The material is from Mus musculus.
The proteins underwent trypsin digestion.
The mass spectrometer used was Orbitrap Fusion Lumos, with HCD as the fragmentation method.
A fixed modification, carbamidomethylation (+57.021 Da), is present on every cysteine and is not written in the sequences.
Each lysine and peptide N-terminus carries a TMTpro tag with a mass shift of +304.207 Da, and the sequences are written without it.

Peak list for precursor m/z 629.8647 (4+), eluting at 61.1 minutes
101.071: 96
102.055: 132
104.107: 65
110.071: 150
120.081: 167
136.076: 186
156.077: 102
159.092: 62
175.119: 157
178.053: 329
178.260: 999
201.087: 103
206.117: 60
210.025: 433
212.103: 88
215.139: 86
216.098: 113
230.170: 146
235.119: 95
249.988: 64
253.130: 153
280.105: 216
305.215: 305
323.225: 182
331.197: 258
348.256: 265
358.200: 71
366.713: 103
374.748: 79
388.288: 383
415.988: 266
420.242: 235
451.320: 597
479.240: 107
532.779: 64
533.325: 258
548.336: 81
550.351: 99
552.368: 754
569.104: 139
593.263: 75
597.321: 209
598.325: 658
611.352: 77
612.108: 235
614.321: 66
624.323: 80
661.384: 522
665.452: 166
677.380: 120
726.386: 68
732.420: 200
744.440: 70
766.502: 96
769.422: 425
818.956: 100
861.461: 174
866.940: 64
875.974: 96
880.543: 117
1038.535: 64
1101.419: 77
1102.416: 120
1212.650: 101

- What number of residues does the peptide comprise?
  Residues: 14.

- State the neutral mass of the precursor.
  2515.430 Da, found by subtracting 1.00728 from the m/z and multiplying the difference by 4.

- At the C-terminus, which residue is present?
  That is lysine (K).

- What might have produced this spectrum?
    DLQAEEDKVNTLTK	99%

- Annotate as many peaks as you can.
  immonium Q = 101.07 | immonium E = 102.06 | intact tag = 305.22 | y(4)-H2O 2+ = 374.75 | b(1) = 420.24 | y(1) = 451.32 | b(2) = 533.33 | y(2) = 552.37 | b(3) = 661.38 | y(3) = 665.45 | int EDK = 677.38 | b(4) = 732.42 | y(4) = 766.50 | b(8) 2+ = 769.42 | b(9) 2+ = 818.96 | b(5) = 861.46 | b(10) 2+ = 875.97 | y(5) = 880.54